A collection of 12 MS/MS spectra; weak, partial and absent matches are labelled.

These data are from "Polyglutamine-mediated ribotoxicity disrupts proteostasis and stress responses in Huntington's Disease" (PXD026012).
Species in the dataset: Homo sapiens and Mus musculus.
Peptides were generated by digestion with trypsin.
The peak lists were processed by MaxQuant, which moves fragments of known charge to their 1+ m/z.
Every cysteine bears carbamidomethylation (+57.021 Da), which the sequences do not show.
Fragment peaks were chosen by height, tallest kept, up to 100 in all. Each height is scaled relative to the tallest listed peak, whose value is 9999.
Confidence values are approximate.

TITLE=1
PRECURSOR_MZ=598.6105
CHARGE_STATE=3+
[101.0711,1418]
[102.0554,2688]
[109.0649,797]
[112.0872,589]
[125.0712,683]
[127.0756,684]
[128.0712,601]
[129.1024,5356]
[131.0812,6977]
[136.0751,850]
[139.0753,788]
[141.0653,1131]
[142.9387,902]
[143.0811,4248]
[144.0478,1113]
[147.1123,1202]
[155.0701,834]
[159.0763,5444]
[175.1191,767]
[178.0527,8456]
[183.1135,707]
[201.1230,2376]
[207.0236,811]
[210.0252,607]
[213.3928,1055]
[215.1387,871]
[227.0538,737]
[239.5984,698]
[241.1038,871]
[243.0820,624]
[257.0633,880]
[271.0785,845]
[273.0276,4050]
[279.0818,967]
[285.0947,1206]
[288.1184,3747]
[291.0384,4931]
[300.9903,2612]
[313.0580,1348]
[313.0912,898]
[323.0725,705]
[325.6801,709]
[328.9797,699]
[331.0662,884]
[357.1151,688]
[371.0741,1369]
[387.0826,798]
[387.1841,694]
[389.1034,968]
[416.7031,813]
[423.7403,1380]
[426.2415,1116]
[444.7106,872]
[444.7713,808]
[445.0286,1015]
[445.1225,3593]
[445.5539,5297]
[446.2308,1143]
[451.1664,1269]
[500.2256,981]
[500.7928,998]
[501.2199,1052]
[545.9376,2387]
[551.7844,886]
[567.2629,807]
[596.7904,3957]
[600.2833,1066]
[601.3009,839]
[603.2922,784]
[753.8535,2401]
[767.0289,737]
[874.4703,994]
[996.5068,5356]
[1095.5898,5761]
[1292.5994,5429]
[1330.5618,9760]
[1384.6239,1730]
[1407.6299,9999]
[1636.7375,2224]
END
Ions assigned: y1 +K at 147.11 | y9 at 874.47 | y12²⁺ +DDT at 603.29 | y13 +S at 1292.60 | y14 +D at 1407.63 | y15²⁺ +V at 753.85 | b2 +SA at 159.08 | b3 +E at 288.12 | b4 +V at 387.18 | y1-H2O at 129.10 | b2-H2O at 141.07 | a2 at 131.08 | Imm-Q at 101.07 | Imm-E at 102.06
Peptide call: SAEVDSDDTGGSAAQKQK (confidence 90%)

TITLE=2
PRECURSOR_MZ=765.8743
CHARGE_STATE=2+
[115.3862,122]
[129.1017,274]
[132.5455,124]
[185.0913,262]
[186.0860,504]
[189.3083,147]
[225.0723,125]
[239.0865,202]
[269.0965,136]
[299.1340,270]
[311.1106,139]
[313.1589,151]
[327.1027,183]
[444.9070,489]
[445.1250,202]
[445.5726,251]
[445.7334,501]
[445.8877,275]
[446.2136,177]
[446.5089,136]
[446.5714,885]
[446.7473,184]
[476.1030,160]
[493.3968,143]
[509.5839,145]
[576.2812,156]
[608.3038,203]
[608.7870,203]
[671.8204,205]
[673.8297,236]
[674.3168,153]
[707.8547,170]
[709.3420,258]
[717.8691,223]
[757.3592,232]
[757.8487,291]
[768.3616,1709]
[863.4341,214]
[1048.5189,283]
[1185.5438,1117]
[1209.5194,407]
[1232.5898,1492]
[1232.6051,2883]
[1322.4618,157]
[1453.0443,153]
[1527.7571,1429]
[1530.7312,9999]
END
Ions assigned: y7 at 863.43 | y9 +GQ at 1048.52 | y11 +PS at 1232.61 | y12²⁺ +N at 673.83 | y13²⁺ +A at 709.34 | b2 +(+42.01)-AA at 185.09 | b3 +N at 299.13 | y11-NH3²⁺ at 608.30 | parent-NH3²⁺ at 757.36 | parent at 1530.73
Peptide call: (+42.01)-AANPSGQGFQNKNR (confidence 90%)

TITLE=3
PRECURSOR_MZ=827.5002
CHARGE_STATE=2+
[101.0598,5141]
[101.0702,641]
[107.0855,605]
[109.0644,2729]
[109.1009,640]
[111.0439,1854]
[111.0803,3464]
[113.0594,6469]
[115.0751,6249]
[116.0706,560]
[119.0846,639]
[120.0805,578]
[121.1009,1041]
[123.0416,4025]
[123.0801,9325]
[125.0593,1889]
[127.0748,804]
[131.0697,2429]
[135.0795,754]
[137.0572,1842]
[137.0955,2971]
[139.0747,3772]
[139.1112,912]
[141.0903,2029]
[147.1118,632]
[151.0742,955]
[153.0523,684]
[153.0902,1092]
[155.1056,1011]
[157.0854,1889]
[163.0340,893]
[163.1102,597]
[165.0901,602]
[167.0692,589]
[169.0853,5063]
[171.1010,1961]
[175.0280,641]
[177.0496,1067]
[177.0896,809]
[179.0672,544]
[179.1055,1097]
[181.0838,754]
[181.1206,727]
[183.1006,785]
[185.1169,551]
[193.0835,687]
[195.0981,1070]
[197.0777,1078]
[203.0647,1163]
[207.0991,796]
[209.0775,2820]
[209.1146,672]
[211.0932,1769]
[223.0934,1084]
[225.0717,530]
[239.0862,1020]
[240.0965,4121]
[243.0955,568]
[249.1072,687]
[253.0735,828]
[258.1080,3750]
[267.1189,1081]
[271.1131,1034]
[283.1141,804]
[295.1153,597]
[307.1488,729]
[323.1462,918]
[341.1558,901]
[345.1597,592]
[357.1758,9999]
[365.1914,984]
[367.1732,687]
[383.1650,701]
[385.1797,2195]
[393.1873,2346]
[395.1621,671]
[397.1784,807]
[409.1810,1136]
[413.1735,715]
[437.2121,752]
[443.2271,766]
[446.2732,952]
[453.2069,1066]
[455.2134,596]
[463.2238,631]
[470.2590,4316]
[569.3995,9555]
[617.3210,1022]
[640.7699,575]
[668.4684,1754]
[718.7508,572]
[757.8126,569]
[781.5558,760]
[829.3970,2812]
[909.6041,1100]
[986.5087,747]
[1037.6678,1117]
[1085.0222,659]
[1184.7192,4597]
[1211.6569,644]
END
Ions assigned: y1 +K at 147.11 | y5 at 569.40 | y6 +V at 668.47 | y7 +L at 781.56 | y8 +Q at 909.60 | y9 +Q at 1037.67 | y10 +F at 1184.72 | b2 +(+42.01)-SQ at 258.11 | b3 +V at 357.18 | b4 +L at 470.26 | b5 +F at 617.32 | b2-H2O at 240.10 | Imm-Q at 101.07 | Imm-F at 120.08
Peptide call: (+42.01)-SQVLFQQLVPLLVK (confidence 99%)

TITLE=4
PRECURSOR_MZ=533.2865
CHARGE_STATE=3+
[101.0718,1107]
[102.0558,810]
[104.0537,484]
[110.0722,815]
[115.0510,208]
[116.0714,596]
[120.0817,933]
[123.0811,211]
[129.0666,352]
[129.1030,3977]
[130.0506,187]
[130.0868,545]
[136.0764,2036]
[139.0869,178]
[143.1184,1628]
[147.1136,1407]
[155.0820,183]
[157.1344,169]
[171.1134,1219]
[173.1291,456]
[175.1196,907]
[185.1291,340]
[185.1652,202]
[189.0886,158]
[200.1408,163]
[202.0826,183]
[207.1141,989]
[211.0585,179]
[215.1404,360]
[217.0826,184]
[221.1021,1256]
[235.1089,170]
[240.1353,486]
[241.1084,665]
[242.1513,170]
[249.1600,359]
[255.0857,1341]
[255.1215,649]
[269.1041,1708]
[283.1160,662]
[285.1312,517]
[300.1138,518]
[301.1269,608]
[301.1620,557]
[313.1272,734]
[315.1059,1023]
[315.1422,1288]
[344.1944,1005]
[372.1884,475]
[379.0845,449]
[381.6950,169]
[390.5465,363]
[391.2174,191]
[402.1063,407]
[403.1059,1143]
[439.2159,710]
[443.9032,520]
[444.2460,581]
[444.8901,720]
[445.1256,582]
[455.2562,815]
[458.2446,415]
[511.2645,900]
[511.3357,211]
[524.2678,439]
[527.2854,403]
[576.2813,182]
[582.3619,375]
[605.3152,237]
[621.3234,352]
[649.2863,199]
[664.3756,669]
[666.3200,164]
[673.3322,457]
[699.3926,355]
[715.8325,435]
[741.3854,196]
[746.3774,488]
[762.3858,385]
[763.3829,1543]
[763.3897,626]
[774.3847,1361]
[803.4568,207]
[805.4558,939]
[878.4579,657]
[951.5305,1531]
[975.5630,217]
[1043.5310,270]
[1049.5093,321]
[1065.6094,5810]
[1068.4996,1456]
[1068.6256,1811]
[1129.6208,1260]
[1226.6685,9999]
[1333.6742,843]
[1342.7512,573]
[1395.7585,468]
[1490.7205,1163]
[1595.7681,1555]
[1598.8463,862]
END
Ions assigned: y1 +R at 175.12 | y10 at 1129.62 | y11 +P at 1226.67 | b2 +GG at 115.05 | b3 +S at 202.08 | b5 +GL at 372.19 | b9-NH3 at 805.46 | a5 at 344.19 | parent-H2O³⁺ at 527.29 | Imm-E at 102.06 | Imm-F at 120.08
Peptide call: GGSGLPPKKFGNPGER (confidence 90%)

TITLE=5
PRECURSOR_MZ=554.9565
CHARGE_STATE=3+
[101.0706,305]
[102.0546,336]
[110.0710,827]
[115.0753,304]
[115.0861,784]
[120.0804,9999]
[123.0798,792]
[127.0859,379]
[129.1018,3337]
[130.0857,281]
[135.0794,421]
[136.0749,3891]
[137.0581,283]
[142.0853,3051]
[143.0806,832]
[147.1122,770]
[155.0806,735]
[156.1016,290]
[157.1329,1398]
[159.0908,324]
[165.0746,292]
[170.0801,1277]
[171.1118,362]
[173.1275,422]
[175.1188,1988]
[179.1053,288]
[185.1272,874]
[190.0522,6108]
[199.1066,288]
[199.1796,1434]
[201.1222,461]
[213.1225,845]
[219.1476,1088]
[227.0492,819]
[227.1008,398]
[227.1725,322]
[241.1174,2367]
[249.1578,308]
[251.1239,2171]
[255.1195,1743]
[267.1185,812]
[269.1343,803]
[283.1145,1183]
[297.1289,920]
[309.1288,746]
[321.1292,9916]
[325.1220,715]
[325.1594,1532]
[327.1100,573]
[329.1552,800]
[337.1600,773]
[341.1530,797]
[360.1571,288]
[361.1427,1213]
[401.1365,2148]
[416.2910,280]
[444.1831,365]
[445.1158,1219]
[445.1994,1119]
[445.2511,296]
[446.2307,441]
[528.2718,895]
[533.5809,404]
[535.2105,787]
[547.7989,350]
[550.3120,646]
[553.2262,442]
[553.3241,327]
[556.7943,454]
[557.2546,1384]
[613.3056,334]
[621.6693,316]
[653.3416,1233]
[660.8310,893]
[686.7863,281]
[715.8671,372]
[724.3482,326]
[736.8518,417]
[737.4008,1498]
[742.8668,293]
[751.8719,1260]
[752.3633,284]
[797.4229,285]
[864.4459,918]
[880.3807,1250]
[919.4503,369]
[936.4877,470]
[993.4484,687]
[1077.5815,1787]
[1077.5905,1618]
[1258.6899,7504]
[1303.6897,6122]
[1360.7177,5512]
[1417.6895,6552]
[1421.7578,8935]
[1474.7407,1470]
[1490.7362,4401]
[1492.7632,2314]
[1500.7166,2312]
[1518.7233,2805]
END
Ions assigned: y1 +R at 175.12 | y3 +KL at 416.29 | y10 at 1077.59 | y12 +PE at 1303.69 | y13 +G at 1360.72 | y14²⁺ +L at 737.40 | b1 +(+42.01)-M(+15.99) at 190.05 | b3 +LG at 360.16 | Imm-E at 102.05 | Imm-Y at 136.07
Peptide call: (+42.01)-M(+15.99)LGPEGGEGYVVKLR (confidence 75%); alternatively something else (confidence 25%)

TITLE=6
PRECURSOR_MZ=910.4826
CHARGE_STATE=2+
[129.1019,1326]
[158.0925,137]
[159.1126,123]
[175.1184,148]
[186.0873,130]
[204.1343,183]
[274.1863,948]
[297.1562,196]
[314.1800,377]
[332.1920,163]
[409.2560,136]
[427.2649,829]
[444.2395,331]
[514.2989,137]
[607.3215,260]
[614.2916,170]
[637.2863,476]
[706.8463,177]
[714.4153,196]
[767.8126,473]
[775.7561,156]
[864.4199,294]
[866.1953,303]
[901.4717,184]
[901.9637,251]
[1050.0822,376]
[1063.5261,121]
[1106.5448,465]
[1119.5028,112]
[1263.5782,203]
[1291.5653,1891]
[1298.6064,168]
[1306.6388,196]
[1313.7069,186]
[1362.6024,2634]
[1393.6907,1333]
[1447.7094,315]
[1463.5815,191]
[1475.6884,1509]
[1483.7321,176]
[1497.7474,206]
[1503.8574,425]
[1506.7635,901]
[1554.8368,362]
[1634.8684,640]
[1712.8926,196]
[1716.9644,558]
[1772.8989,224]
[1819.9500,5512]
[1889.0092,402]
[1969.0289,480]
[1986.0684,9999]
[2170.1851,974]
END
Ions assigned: y2 +GK at 204.13 | y3 +Q at 332.19 | y5 +FQ at 607.32 | y7 +EQ at 864.42 | y9 +LE at 1106.54 | y12 +SSL at 1393.69 | y13 +I at 1506.76 | y14 +K at 1634.87 | b2 +NA at 186.09 | b3 +K at 314.18 | b4 +I at 427.26 | b5 +S at 514.30 | b7 +SL at 714.42 | y1-H2O at 129.10 | b3-NH3 at 297.16 | b4-H2O at 409.26 | a2 at 158.09 | parent-H2O²⁺ at 901.47 | parent-NH3²⁺ at 901.96 | parent at 1819.95
Peptide call: NAKISSLLEEQFQQGK (confidence 99%)

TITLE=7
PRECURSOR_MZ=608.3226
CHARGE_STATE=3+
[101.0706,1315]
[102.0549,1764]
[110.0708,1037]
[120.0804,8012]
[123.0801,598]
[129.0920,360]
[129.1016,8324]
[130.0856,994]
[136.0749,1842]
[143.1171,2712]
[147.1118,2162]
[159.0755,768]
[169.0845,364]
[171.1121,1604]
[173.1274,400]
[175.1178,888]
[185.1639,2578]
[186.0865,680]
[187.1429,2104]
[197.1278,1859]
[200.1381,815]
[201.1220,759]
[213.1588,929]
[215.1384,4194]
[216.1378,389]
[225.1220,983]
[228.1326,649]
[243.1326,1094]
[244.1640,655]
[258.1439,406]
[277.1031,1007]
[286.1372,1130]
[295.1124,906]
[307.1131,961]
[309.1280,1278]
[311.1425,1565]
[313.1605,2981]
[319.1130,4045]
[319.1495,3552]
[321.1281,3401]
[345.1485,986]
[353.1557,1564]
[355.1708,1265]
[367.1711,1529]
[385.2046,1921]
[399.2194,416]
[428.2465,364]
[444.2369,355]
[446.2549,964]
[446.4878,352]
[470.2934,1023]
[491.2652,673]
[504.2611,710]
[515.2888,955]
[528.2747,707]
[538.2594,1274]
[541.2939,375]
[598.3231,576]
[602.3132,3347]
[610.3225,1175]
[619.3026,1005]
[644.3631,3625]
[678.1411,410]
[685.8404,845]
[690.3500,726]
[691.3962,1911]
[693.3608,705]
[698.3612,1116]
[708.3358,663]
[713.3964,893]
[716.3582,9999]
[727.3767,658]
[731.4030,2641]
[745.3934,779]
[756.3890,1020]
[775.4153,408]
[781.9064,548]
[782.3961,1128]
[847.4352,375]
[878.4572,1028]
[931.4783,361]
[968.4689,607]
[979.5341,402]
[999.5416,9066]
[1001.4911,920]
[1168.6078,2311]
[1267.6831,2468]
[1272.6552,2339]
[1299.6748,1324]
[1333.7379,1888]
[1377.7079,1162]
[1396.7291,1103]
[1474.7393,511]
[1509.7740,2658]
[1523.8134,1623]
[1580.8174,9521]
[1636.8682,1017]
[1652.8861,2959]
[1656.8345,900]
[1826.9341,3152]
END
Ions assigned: y1 +K at 147.11 | y6 at 691.40 | y9²⁺ +KDF at 541.29 | y10 +S at 1168.61 | y11 +V at 1267.68 | y13 +NQ at 1509.77 | y14 +A at 1580.82 | b2 +EL at 243.13 | y1-H2O at 129.10 | y1-NH3 at 130.09 | y14-H2O²⁺ at 781.91 | y14-NH3²⁺ at 782.40 | b2-H2O at 225.12 | b5-H2O at 538.26 | b9-NH3 at 968.47 | a1 at 102.05 | a2 at 215.14 | parent-H2O³⁺ at 602.31 | Imm-Q at 101.07 | Imm-F at 120.08
Peptide call: ELANQVSKDFSDITKK (confidence 90%)

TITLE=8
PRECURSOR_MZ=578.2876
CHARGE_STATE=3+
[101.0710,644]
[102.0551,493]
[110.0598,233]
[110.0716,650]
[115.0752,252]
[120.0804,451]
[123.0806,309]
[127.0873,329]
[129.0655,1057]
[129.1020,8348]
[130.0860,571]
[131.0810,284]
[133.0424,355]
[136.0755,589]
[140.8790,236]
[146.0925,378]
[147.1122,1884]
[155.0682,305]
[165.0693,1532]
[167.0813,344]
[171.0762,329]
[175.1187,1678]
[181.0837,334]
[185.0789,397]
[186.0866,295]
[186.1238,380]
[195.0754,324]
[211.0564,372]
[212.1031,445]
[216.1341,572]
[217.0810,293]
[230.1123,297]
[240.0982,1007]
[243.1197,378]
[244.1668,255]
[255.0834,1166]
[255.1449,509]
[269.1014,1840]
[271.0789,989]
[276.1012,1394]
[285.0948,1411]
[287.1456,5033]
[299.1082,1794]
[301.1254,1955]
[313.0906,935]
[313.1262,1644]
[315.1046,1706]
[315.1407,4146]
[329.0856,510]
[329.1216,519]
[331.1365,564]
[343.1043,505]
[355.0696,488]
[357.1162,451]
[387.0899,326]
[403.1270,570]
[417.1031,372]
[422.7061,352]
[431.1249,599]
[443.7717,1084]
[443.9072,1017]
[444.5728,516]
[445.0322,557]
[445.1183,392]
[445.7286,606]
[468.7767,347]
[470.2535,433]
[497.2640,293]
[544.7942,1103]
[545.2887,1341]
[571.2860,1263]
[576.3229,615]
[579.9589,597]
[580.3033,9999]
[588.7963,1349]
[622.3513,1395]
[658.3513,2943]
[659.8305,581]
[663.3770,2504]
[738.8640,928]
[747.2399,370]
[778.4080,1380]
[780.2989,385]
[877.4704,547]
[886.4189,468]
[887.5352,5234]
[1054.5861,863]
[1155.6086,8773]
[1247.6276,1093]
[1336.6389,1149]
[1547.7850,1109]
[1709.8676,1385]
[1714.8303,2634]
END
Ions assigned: y1 +R at 175.12 | y6 at 658.35 | y10²⁺ at 545.29 | y11²⁺ +S at 588.80 | y12 +A at 1247.63 | y13²⁺ +A at 659.83 | y15²⁺ +SA at 738.86 | b2-NH3 at 240.10 | a1 at 101.07
Peptide call: QQSAAASTDSKPIDASR (confidence 90%)

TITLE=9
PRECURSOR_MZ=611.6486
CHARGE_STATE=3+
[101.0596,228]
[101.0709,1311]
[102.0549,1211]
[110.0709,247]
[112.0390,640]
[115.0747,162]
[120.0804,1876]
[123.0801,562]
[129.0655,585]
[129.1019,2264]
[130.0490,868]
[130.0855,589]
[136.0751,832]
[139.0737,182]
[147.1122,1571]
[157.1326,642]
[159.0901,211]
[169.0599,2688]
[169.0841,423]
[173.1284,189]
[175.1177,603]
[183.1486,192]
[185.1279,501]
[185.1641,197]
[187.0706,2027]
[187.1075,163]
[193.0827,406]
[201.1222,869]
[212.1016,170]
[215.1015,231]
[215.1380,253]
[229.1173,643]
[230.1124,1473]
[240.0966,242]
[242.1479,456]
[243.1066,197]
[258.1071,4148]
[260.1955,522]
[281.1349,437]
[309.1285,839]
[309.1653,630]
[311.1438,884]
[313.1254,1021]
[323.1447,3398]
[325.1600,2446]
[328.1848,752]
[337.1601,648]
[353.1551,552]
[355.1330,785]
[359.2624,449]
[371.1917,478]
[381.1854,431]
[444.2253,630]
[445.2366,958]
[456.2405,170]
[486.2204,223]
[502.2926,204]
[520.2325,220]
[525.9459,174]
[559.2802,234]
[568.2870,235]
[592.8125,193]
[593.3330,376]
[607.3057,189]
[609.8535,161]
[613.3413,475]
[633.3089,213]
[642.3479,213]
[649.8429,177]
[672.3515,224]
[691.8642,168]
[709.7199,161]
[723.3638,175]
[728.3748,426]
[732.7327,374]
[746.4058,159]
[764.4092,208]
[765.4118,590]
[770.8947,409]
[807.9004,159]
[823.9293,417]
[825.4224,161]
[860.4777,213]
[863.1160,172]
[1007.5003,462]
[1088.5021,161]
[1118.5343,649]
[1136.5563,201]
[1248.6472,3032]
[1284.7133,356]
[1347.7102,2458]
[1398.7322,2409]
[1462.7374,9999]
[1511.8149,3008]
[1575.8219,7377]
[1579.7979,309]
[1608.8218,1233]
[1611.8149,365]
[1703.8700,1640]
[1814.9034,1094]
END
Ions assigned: y1 +K at 147.11 | y2 +L at 260.20 | y3 +V at 359.26 | y7 at 860.48 | y8 +M(+15.99) at 1007.50 | y9²⁺ +Q at 568.29 | y10 +L at 1248.65 | y11 +V at 1347.71 | y12 +D at 1462.74 | y13 +L at 1575.82 | y13³⁺ at 525.95 | y14²⁺ +A at 823.93 | y15 +G at 1703.87 | b1 +(+42.01)-S at 130.05 | b2 +G at 187.07 | b3 +A at 258.11 | b4 +L at 371.19 | b5 +D at 486.22 | y1-H2O at 129.10 | y1-NH3 at 130.09 | y9-NH3 at 1118.53 | y9-H2O²⁺ at 559.28 | y12-CH4SO at 1398.73 | y12-NH3²⁺ at 723.36 | y13-CH4SO at 1511.81 | b2-H2O at 169.06 | b3-H2O at 240.10 | a1 at 102.05 | a3 at 230.11 | int GA at 129.07 | int AL-CO at 157.13 | int AL at 185.13 | int DV-CO at 187.11 | int LD-CO at 201.12 | int DV at 215.10 | int LD at 229.12 | int LQ at 242.15 | int LDV at 328.18 | int DVLQ at 456.24 | Imm-Q at 101.07
Peptide call: (+42.01)-SGALDVLQM(+15.99)KEEDVLK (confidence 99%)

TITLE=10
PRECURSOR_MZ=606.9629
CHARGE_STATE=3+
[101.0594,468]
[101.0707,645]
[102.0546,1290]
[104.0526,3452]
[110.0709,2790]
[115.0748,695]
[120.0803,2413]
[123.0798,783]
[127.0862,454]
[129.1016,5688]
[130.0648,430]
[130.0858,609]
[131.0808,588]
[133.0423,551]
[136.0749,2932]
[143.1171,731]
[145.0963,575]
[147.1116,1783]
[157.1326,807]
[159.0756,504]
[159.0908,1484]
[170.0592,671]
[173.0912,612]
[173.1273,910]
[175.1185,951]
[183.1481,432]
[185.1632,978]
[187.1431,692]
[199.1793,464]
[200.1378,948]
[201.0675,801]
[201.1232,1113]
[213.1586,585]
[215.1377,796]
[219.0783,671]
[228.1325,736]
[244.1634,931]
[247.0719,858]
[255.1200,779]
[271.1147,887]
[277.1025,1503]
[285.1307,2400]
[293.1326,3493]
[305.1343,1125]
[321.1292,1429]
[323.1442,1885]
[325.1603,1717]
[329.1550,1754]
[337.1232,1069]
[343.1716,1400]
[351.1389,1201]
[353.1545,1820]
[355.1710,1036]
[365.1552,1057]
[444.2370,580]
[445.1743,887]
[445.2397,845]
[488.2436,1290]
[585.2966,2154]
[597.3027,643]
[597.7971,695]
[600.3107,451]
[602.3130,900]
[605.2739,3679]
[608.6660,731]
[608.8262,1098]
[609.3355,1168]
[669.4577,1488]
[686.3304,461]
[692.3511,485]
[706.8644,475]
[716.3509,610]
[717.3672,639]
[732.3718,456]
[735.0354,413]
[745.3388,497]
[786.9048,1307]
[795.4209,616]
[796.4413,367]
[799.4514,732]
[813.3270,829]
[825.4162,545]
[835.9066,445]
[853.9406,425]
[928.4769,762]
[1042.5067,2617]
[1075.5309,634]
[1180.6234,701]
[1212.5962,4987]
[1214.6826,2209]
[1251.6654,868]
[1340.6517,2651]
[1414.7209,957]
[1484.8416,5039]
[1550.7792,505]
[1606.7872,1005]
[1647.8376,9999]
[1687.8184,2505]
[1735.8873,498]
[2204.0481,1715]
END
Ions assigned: y1 +K at 147.11 | y6 at 669.46 | y10 at 1180.62 | y11 +A at 1251.67 | y12 +Y at 1414.72 | y14²⁺ +GT at 786.90 | y15 +D at 1687.82 | b2 +MD at 247.07 | y1-H2O at 129.10 | y1-NH3 at 130.09 | y15-NH3²⁺ at 835.91 | a2 at 219.08 | Imm-M at 104.05 | Imm-C(cam) at 133.04 | Imm-Y at 136.07
Peptide call: MDGTYACSYTPLKAIK (confidence 90%)

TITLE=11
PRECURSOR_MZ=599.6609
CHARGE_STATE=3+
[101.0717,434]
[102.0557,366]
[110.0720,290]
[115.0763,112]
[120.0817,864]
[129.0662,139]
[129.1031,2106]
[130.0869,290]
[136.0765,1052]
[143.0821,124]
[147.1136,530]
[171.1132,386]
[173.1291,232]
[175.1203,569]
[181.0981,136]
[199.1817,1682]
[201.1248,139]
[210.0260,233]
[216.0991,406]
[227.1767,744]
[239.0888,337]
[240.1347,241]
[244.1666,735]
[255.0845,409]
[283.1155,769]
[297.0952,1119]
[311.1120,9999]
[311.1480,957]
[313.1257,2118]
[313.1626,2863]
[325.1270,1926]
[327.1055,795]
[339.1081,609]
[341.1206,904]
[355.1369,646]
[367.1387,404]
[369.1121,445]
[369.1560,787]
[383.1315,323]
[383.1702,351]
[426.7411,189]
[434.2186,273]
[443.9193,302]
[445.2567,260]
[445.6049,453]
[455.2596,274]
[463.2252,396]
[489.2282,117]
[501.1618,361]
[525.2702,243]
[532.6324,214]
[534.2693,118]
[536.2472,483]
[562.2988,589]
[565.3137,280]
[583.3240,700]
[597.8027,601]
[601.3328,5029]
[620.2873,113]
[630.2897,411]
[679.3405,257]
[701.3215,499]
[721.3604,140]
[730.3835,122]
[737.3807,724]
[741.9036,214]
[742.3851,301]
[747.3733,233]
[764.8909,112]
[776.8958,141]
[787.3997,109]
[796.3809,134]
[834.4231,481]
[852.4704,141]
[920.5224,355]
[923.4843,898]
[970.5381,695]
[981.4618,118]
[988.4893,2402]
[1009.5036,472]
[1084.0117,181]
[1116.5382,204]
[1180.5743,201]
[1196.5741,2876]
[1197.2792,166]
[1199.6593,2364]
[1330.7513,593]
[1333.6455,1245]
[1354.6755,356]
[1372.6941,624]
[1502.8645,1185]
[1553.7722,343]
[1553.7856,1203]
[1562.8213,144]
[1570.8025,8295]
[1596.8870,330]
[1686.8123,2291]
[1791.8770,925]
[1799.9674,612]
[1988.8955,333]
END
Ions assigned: y1 +R at 175.12 | y4 +NSS at 463.23 | y5 +V at 562.30 | y7 +GQ at 747.37 | y8 +S at 834.42 | y10 +PG at 988.49 | y11 +Q at 1116.54 | y13 +QK at 1372.69 | y14²⁺ +T at 737.38 | y15 +P at 1570.80 | b2 +LL at 227.18 | y13-H2O at 1354.68 | y15-NH3 at 1553.77 | y15-H2O²⁺ at 776.90 | b8-NH3²⁺ at 445.26 | a2 at 199.18 | int PTQKQ at 583.32 | Imm-Q at 101.07
Peptide call: LLPTQKQPGSGQVNSSR (confidence 99%)

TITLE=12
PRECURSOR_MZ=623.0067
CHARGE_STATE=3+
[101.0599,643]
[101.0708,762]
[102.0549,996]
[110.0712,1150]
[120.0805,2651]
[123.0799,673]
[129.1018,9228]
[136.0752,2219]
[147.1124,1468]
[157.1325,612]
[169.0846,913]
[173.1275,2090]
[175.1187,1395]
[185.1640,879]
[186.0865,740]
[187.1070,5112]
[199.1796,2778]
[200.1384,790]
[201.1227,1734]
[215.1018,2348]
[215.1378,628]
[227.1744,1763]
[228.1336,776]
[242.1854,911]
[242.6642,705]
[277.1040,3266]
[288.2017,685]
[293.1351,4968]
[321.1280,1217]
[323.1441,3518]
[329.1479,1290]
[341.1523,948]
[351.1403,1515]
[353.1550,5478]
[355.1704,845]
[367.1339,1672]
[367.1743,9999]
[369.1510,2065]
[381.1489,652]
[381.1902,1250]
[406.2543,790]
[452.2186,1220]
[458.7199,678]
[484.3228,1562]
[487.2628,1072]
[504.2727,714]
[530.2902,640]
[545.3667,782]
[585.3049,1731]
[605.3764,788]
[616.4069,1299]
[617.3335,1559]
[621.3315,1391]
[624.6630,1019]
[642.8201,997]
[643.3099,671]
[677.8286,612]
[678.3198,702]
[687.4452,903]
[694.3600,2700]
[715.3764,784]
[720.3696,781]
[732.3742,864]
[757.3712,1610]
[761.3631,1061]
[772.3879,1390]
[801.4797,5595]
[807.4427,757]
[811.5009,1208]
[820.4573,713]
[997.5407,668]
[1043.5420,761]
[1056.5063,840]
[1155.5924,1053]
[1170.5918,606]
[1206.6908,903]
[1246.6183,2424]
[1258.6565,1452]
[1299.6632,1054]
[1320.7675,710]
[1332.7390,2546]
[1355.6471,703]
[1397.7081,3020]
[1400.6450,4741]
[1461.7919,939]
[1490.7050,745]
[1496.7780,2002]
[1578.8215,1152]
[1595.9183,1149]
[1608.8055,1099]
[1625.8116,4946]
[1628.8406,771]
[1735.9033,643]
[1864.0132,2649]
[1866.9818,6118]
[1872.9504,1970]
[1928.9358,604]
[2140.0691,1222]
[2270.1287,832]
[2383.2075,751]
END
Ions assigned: y1 +R at 175.12 | y3 +YN at 452.22 | y6 +GGK at 694.36 | y7 +L at 807.44 | y10 +YNA at 1155.59 | y11²⁺ +E at 642.82 | y12 +L at 1397.71 | y13 +V at 1496.78 | y14 +E at 1625.81 | b2 +LK at 242.19 | b14 at 1578.82 | y14-NH3 at 1608.81 | y15-H2O at 1735.90 | b9-NH3 at 1043.54 | parent-NH3³⁺ at 617.33 | Imm-E at 102.05 | Imm-Y at 136.08
Peptide call: LKEVLEYNALGGKYNR (confidence 95%)